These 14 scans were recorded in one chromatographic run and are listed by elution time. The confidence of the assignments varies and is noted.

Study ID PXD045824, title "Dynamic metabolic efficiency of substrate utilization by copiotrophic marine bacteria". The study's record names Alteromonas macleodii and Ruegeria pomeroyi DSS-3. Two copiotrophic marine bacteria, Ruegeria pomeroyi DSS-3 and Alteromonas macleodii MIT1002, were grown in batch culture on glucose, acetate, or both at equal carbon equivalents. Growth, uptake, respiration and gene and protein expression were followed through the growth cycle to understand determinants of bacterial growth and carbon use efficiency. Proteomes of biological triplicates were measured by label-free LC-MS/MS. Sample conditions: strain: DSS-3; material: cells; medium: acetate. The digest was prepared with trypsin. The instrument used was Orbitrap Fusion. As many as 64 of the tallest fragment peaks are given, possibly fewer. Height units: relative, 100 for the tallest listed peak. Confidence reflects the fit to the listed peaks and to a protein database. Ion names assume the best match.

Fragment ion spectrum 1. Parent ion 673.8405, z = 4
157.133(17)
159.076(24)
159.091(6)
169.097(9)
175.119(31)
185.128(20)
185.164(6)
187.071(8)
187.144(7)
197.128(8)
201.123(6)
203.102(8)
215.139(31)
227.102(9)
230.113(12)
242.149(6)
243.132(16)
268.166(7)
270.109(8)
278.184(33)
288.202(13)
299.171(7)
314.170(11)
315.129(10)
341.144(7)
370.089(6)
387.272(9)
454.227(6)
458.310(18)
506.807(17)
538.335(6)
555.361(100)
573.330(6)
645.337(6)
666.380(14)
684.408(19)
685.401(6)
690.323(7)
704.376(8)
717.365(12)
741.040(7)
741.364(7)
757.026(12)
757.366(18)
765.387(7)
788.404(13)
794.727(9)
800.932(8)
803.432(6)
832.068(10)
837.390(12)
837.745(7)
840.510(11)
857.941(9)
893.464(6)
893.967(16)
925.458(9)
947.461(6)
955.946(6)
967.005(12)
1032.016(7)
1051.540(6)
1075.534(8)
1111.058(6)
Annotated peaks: y1 +R = 175.12, y9^2 = 506.81, y15^2 = 857.94, y16^2 +A = 893.46, y17^2 +F = 967.01, b2 +LE = 243.13, b5-H2O = 454.23, a2 = 215.14, y16^2+i = 893.97
ID: LESAAASEFADNTKEDAGFRLPPVR selected as M+1
How sure: 0.85
Backbone bonds with an ion: 6 of 24
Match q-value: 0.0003

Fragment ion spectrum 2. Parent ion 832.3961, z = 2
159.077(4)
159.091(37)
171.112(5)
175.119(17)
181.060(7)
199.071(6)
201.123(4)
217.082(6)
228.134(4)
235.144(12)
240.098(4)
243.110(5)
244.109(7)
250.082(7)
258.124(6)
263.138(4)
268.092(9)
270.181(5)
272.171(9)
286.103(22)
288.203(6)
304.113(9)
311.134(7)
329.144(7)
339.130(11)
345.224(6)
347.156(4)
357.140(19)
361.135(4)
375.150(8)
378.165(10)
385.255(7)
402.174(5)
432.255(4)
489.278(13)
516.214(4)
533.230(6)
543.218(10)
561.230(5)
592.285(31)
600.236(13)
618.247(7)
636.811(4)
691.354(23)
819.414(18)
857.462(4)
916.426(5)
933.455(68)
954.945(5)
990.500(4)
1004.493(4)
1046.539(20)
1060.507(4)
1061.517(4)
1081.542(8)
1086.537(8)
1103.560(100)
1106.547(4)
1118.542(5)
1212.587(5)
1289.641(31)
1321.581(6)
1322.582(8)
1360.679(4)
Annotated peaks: y1 +R = 175.12, y2 +L = 288.20, y3 +G = 345.22, y4 +S = 432.26, y5 +G = 489.28, y6 +C = 592.29, y7 +V = 691.35, y8 +Q = 819.41, y9 +N = 933.46, y10 +I = 1046.54, y11 +G = 1103.56, y12 +W = 1289.64, y13 +A = 1360.68, b2 +ES = 217.08, b3 +S = 304.11, b4 +A = 375.15, b5 +W = 561.23, b6 +G = 618.25, y9-NH3 = 916.43, y11-NH3 = 1086.54, y12-NH3^2 = 636.81, b2-H2O = 199.07, b3-H2O = 286.10, b4-H2O = 357.14, b5-H2O = 543.22, b6-H2O = 600.24, a4 = 347.16, int SA = 159.08, int GI = 171.11, int IN = 228.13, int NQ = 243.11, int WG = 244.11, int AW = 258.12, int SAWG = 402.17, imm W = 159.09
ID: ESSAWGINQVCGSGLR
How sure: 0.99
Backbone bonds with an ion: 14 of 15
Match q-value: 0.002

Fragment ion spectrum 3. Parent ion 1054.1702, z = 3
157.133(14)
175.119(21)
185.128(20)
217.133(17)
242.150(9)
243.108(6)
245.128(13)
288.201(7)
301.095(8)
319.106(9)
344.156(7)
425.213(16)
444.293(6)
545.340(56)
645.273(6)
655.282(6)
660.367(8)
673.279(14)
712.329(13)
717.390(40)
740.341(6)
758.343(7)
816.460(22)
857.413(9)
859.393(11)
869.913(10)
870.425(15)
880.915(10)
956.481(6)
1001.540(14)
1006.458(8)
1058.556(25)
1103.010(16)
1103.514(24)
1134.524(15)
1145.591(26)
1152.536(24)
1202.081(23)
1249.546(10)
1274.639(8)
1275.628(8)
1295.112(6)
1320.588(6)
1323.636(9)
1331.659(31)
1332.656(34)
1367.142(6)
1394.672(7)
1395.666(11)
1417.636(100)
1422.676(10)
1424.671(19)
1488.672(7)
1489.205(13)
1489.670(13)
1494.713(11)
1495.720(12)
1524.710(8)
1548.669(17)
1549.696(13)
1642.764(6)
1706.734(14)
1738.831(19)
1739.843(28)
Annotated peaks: nothing assigned
ID: unknown

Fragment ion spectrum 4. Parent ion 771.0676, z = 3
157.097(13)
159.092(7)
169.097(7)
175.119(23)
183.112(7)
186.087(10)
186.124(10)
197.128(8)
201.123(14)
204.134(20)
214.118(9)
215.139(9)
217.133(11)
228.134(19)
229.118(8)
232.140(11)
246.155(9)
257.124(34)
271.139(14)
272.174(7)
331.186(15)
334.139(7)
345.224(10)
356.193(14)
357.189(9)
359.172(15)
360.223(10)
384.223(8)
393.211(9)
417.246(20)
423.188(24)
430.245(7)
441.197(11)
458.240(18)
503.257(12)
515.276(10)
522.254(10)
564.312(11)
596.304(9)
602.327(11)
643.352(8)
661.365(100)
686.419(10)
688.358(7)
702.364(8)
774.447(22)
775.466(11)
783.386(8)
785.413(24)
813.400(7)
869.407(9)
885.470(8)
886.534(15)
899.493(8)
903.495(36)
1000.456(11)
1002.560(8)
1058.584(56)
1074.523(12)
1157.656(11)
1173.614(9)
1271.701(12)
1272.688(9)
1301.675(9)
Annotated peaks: y2 +GK = 204.13, y4 +GV = 360.22, y5 +G = 417.25, y6 +F = 564.31, y7 +P = 661.37, y7^2 = 331.19, y8 +L = 774.45, y9 +E = 903.50, y10 +V = 1002.56, y13 +GGG = 1173.61, y15 +GA = 1301.68, b3 +AGQ = 257.12, b4 +V = 356.19, b5 +F = 503.26, y2-H2O = 186.12, y9-H2O = 885.47, int GAG = 186.09, int GGV = 214.12, int GGGV = 271.14, int PFGG = 359.17, int PFGGV = 458.24
ID: AGQVFINNYGAGGGVELPFGGVGK selected as M+3
How sure: 0.95
Backbone bonds with an ion: 13 of 23
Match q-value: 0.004

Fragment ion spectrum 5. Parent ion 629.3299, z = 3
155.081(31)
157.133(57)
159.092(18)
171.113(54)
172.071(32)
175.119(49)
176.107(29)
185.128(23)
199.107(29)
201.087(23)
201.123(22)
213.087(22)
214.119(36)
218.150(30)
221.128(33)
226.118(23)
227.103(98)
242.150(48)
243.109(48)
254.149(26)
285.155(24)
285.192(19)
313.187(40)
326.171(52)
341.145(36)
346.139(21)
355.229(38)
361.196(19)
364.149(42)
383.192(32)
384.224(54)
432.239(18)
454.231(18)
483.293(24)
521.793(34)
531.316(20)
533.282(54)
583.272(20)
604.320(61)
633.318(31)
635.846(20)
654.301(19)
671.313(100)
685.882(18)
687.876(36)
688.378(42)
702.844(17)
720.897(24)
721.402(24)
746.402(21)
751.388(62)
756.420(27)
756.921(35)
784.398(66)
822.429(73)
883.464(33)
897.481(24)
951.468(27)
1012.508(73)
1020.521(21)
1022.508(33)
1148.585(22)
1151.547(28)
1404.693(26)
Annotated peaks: y1 +R = 175.12, y6^2 = 355.23, y9^2 +AFD = 521.79, y11^2 +LD = 635.85, y13^2 +AV = 720.90, y14^2 +A = 756.42, b2 +NG = 172.07, b3 +A = 243.11, y13^2+i = 721.40, y14^2+i = 756.92
ID: NGAMAAVLDAFDAPRPLR selected as M+1
How sure: 0.90
Backbone bonds with an ion: 8 of 17
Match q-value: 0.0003

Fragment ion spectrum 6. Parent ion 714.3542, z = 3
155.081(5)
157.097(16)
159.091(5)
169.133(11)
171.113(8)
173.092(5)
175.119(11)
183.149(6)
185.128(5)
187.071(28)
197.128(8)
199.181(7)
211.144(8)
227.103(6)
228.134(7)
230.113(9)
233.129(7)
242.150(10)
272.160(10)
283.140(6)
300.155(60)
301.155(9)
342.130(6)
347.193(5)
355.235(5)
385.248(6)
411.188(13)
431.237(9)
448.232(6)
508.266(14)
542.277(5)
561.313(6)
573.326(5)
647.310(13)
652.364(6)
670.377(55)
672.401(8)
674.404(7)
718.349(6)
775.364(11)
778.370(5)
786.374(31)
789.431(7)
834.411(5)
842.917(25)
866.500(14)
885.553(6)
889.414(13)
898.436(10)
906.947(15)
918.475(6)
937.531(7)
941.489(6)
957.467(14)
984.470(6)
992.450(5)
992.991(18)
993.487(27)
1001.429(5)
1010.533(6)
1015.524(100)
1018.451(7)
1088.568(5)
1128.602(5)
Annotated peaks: nothing assigned
ID: none found

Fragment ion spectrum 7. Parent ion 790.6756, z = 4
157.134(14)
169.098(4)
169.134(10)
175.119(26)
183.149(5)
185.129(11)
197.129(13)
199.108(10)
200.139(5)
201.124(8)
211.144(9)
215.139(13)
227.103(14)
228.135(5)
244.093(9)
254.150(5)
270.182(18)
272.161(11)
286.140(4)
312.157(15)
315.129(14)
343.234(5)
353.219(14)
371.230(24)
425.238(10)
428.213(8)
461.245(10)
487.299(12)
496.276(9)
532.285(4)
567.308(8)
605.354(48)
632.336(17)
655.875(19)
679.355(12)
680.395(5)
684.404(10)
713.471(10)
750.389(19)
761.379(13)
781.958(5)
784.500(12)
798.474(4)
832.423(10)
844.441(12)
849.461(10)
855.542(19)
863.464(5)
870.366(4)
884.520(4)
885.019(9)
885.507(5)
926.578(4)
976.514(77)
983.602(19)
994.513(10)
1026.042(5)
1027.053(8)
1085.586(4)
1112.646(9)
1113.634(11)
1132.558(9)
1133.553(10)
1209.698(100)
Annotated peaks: y1 +R = 175.12, y6 = 632.34, y7 +E = 761.38, y8 +A = 832.42, y17^2 = 863.46, y19^2 +PE = 976.51, y20^2 +V = 1026.04, b2 +AL = 185.13, b5 +DGA = 428.21, b11 = 994.51, a2 = 157.13, a3 = 272.16, int DGA = 244.09, int LDG = 286.14, int PVD = 312.16, int EGQ = 315.13, int PVDL = 425.24, int PVDLA = 496.28
ID: ALDGAPVDLAALVPEGQRLPALSAAESAALDR selected as M+2
How sure: 0.90
Backbone bonds with an ion: 10 of 31
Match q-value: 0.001

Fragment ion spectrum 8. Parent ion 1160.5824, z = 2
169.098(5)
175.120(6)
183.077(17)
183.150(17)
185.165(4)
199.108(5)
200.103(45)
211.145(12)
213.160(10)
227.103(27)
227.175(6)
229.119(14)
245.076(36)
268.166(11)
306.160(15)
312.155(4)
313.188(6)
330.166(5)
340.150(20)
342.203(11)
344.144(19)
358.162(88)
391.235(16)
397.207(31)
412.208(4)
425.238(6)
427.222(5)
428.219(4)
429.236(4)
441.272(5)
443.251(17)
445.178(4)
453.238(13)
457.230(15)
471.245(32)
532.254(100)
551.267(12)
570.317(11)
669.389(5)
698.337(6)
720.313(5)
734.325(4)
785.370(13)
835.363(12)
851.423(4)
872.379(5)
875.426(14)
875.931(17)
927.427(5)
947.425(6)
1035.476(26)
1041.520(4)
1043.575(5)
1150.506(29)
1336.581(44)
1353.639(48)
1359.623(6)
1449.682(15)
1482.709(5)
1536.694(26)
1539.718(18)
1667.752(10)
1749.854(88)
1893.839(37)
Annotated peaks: y3 +PFK = 391.24, y4 +C[Carbamidomethyl] = 551.27, y5 +F = 698.34, y7 +QT = 927.43, y11 = 1353.64, y12 +E = 1482.71, y13 +G = 1539.72, y15 +PL = 1749.85, y15^2 = 875.43, b2 +ED = 245.08, b3 +L = 358.16, b4 +L = 471.25, b5 +V = 570.32, b3-H2O = 340.15, b4-H2O = 453.24, a3 = 330.17, a4 = 443.25, int PLG = 268.17, int DLL = 342.20, int PLGE = 397.21, int PSEL = 427.22, int DLLV = 441.27, y15^2+i = 875.93
ID: EDLLVPLGEPSELQTFC[Carbamidomethyl]PFK selected as M+1
How sure: 0.99
Backbone bonds with an ion: 11 of 19
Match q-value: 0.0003

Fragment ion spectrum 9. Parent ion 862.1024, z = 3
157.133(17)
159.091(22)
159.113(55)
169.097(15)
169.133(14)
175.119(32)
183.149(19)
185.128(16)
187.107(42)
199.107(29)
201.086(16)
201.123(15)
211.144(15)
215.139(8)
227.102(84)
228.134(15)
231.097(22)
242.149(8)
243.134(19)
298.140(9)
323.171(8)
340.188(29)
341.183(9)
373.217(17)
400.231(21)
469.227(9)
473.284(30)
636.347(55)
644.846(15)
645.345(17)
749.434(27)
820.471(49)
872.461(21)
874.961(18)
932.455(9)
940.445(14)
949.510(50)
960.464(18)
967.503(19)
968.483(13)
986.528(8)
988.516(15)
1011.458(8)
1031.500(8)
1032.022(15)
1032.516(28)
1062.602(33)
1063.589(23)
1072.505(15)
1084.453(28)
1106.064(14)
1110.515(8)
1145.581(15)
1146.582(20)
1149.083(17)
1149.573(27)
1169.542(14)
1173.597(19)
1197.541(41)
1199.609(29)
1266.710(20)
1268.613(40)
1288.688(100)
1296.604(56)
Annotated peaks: y1 +R = 175.12, y4 +ALN = 473.28, y5 +Y = 636.35, y6 +L = 749.43, y7 +A = 820.47, y8 +E = 949.51, y9 +I = 1062.60, y11 +PE = 1288.69, y11^2 = 644.85, y15^2 = 874.96, y17^2 +AN = 967.50, y18^2 +E = 1032.02, y20^2 +SF = 1149.08, y21^2 +T = 1199.61, b2 +SV = 187.11, b10 = 1084.45, b11 +L = 1197.54, b12 +V = 1296.60, b2-H2O = 169.10, a2 = 159.11, a11 = 1169.54, a12 = 1268.61, int AL-CO = 157.13, int AL = 185.13, int PE-CO = 199.11, int EA = 201.09, int VT = 201.12, int EI-CO = 215.14, int PE = 227.10, int LN = 228.13, int EI = 243.13, int PEI = 340.19, int PEIE = 469.23, y11^2+i = 645.35, y18^2+i = 1032.52
ID: SVTSFEANPELVPEIEALYALNR and a sodium ion in place of a proton (+21.982 Da), position not fixed by the fragments
How sure: 0.90

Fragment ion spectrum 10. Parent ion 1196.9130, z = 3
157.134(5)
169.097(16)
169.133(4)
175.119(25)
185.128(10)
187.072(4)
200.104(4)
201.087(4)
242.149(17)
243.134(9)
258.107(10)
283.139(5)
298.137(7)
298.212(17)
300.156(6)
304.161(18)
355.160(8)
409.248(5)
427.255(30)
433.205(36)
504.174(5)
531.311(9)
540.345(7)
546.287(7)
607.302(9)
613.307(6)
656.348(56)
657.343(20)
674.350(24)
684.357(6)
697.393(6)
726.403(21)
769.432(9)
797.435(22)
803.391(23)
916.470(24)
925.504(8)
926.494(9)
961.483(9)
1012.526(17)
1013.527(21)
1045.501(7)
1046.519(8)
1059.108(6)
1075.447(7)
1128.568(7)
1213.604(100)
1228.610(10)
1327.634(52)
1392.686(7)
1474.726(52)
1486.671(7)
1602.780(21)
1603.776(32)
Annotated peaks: y1 +R = 175.12, y2 +E = 304.16, y3 +E = 433.21, y4 +I = 546.29, y5 +Q = 674.35, y6 +E = 803.39, y7 +L = 916.47, y8 +E = 1045.50, y10 +PA = 1213.60, y10^2 = 607.30, y11 +N = 1327.63, y12 +F = 1474.73, y13 +Q = 1602.78, b2 +AL = 185.13, b3 +I = 298.21, b4 +E = 427.26, b5 +L = 540.35, b7 +GE = 726.40, b8 +A = 797.44, b9 +Q = 925.50, b10 +S = 1012.53, y5-H2O = 656.35, y26-H2O^2 = 1486.67, b4-H2O = 409.25, a2 = 157.13, int PA = 169.10, int GE = 187.07, int AQ = 200.10, int EA = 201.09, int LQ = 242.15, int IE = 243.13, int EQ = 258.11, int NPA = 283.14, int PAE = 298.14, int ELG = 300.16, int VEDC[Carbamidomethyl] = 504.17, b10+i = 1013.53, y13+i = 1603.78
ID: ALIELGEAQSGVEDC[Carbamidomethyl]LDALQFNPAELEQIEER selected as M+2
How sure: 0.98
Backbone bonds with an ion: 20 of 31
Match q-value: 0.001

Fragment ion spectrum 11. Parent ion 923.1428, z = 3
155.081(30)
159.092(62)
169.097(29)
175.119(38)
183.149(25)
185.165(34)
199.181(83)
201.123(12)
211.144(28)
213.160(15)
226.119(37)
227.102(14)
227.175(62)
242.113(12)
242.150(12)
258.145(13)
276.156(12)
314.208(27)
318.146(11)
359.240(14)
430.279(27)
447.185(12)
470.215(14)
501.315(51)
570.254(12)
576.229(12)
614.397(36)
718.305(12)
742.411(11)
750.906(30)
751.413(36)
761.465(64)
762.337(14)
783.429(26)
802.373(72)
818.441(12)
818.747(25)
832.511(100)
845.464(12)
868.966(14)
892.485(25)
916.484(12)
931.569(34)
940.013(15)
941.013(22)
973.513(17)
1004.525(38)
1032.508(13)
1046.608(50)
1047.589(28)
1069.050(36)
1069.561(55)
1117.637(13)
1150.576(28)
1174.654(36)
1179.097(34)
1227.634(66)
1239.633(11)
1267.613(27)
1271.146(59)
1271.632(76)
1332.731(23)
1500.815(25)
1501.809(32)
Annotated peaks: nothing assigned
ID: none found

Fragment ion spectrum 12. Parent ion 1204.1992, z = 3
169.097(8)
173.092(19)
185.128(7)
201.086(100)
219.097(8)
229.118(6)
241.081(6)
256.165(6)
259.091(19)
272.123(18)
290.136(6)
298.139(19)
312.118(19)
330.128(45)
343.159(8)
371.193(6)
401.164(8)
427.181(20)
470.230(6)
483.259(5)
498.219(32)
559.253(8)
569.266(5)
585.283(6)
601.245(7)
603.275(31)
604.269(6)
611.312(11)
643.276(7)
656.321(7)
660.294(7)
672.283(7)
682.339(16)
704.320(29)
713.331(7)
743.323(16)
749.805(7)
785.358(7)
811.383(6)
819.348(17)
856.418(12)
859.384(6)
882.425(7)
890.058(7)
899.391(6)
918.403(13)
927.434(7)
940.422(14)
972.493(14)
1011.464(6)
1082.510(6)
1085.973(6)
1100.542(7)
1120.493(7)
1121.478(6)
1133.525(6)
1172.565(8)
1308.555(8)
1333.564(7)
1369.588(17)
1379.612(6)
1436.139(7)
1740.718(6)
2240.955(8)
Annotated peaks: y5 = 603.28, y6 +T = 704.32, y7 +D = 819.35, y8 +V = 918.40, b2 +EE = 259.09, b3 +A = 330.13, b6 +EAA = 601.25, b7 +A = 672.28, b8 +A = 743.32, b9 +L = 856.42, b10 +A = 927.43, b2-H2O = 241.08, b3-H2O = 312.12, int AAL = 256.17, int AEA = 272.12, int AEAA = 343.16, int EAEA = 401.16
ID: EEAEAAAALAAPIM[Oxidation]DADIVDDDFDTLVDTPESRD selected as M+3
How sure: 0.90
Backbone bonds with an ion: 11 of 33
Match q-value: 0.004

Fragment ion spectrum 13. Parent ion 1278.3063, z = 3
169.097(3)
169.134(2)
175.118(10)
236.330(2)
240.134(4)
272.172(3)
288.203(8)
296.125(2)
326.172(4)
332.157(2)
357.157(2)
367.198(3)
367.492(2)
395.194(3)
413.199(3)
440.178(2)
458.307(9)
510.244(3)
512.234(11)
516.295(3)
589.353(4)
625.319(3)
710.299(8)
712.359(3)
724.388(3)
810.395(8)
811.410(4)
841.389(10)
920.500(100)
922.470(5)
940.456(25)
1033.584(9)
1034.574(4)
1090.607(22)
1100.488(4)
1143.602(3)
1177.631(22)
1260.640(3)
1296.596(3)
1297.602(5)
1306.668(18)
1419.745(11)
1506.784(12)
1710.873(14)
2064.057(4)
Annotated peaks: y1 +R = 175.12, y2 +I = 288.20, y4 +GI = 458.31, y5 +M = 589.35, y8 +PYA = 920.50, y9 +I = 1033.58, y10 +G = 1090.61, y11 +S = 1177.63, y12 +E = 1306.67, y13 +L = 1419.75, y14 +S = 1506.78, y16 +GF = 1710.87, y25^2 = 1260.64, b4 = 413.20, b8 = 841.39, b9 +V = 940.46, b10 +C[Carbamidomethyl] = 1100.49, b3-H2O = 296.13, b4-H2O = 395.19, b7-H2O = 710.30, int PA = 169.10, int PAA = 240.13, int PVE = 326.17, int PYA = 332.16, int PVEAD = 512.23, int PVEADL = 625.32
ID: ESPVEADLVC[Carbamidomethyl]P[Oxidation]VPDSGTPAAIGFSLESGIPYAMGIIR selected as M+1
How sure: 0.45
Close rivals: ESPVEADLVC[Carbamidomethyl]PVP[Oxidation]DSGTPAAIGFSLESGIPYAMGIIR selected as M+1, probability 0.20; ESPVEADLVC[Carbamidomethyl]PVPDSGTP[Oxidation]AAIGFSLESGIPYAMGIIR selected as M+1, probability 0.20
These differ only in where the modification sits.

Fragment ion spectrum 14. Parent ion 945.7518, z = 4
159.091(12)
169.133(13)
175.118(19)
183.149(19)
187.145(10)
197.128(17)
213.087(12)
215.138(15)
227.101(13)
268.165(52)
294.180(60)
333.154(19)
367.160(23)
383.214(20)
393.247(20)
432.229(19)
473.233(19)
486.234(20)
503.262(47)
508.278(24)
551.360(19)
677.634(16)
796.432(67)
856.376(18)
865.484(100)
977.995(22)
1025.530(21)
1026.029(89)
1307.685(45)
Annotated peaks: y2 +FK = 294.18, y3 +V = 393.25, y3^2 = 197.13, y4 +D = 508.28, y7 +PFL = 865.48, y11 = 1307.69, b3 +QGF = 333.15, b4 +V = 432.23, b5 +A = 503.26, b8 +PPV = 796.43, b5-NH3 = 486.23, int PE = 227.10, int VAP = 268.17, imm W = 159.09
ID: QGFVAPPVPEGTVPVAIGLAGVNDWSVQQPFLDVFK selected as M+1
How sure: 0.85
Backbone bonds with an ion: 9 of 35
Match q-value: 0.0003